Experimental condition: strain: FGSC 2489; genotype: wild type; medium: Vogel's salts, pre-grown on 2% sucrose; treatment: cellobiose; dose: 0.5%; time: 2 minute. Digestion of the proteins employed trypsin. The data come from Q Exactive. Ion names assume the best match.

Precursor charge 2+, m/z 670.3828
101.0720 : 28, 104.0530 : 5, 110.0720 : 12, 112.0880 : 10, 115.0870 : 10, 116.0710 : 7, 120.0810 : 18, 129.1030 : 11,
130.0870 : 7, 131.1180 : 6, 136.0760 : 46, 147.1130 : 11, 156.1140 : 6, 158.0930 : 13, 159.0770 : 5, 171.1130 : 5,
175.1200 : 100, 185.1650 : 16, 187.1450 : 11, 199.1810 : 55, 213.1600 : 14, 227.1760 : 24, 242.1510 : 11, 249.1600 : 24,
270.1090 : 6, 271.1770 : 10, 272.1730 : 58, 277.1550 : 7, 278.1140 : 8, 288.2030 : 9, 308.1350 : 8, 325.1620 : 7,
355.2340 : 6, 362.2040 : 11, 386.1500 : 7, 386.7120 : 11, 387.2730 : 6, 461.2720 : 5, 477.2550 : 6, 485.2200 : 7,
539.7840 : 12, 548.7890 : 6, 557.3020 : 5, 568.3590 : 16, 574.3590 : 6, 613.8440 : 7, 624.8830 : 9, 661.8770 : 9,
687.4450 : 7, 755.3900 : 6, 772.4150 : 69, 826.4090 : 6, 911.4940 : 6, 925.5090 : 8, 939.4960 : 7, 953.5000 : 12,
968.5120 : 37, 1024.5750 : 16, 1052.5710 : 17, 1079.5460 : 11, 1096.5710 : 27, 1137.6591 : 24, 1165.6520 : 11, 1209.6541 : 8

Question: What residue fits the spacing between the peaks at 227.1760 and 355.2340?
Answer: Observed difference: 128.0580. Matching residue: glutamine (Q). Residue mass: 128.0586.

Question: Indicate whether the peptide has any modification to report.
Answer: Yes. Modification list: carbamidomethylation on C7.

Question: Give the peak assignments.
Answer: 175.1200 [y1]; 288.2030 [y2]; 387.2730 [y3]; 772.4150 [y6]; 386.7120 [y6++]; 557.3020 [y9++]; 613.8440 [y10++]; 227.1760 [b2]; 355.2340 [b3]; 568.3590 [b5]; 953.5000 [b8]; 477.2550 [b8++]; 1052.5710 [b9]; 1165.6520 [b10]; 158.0930 [y1-NH3]; 271.1770 [y2-NH3]; 755.3900 [y6-NH3]; 911.4940 [y7-NH3]; 968.5120 [y8-NH3]; 1096.5710 [y9-NH3]; 548.7890 [y9-NH3++]; 1209.6541 [y10-NH3]; 199.1810 [a2]; 925.5090 [a8]; 1024.5750 [a9]; 1137.6591 [a10]; 661.8770 [prec-NH3++]; 185.1650 [internal VI-CO]; 213.1600 [internal VI]; 242.1510 [internal LQ]; 386.1500 [internal PC(+57.02)Q]; 485.2200 [internal PC(+57.02)QV]; 101.0720 [immonium Q]; 112.0880 [immonium R-NH3]

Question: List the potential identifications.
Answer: ILQGRPC(+57.02)QVIR
Estimated probability: 99%
Also possible: none

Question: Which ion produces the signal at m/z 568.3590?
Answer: At m/z 568.3590 the ion is b5, which denotes the first 5 residues (ILQGR), charge 1+.